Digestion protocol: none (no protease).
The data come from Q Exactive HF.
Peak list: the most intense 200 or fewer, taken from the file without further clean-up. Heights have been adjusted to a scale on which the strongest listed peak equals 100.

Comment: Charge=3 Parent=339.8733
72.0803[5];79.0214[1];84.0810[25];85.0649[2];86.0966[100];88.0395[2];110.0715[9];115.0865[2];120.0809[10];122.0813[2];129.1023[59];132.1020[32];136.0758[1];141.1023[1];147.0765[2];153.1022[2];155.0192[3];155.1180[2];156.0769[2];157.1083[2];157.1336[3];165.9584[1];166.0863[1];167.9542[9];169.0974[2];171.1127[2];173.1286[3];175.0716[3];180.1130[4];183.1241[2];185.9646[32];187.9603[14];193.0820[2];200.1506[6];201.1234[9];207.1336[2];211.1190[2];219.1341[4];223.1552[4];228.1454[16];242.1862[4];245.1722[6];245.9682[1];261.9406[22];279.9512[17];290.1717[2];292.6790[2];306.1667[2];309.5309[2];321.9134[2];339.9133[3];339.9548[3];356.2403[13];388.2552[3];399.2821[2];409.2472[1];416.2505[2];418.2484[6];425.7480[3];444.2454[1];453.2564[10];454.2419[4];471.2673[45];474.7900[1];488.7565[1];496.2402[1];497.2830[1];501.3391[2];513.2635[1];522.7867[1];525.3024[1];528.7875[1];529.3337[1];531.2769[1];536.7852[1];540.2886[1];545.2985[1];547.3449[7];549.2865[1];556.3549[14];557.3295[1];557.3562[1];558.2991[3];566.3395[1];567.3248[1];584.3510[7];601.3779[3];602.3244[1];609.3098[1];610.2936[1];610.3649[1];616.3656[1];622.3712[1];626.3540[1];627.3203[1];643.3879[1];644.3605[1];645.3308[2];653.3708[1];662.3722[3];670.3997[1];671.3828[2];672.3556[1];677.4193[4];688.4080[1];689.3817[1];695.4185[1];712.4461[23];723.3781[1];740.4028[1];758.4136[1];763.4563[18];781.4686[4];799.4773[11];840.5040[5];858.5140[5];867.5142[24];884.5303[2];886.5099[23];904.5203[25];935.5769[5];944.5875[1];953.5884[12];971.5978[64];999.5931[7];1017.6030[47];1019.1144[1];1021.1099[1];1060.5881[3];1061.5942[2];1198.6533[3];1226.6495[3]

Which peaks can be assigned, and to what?
132.1020 y1 +L, 219.1341 y2 +S, 306.1667 y3 +S, 547.3449 y5 +IK, 662.3722 y6 +D, 228.1454 b2 +RA, 356.2403 b3 +K, 471.2673 b4 +D, 584.3510 b5 +I, 292.6790 b5^2, 712.4461 b6 +K, 799.4773 b7 +S, 886.5099 b8 +S, 201.1234 y2-H2O, 416.2505 y4-H2O, 529.3337 y5-H2O, 644.3605 y6-H2O, 211.1190 b2-NH3, 453.2564 b4-H2O, 454.2419 b4-NH3, 566.3395 b5-H2O, 567.3248 b5-NH3, 695.4185 b6-NH3, 781.4686 b7-H2O, 200.1506 a2, 556.3549 a5, 858.5140 a8, 1017.6030 parent, 444.2454 int. DIKS, 84.0810 Imm-K-NH3, 86.0966 Imm-L/I, 88.0395 Imm-D, 557.3562 a5 13C

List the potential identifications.
RAKDIKSSL (confidence 99%)

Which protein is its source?
Kinesin-like protein KIF18A (KIF18A, Q8NI77, Homo sapiens), residues 351 to 359.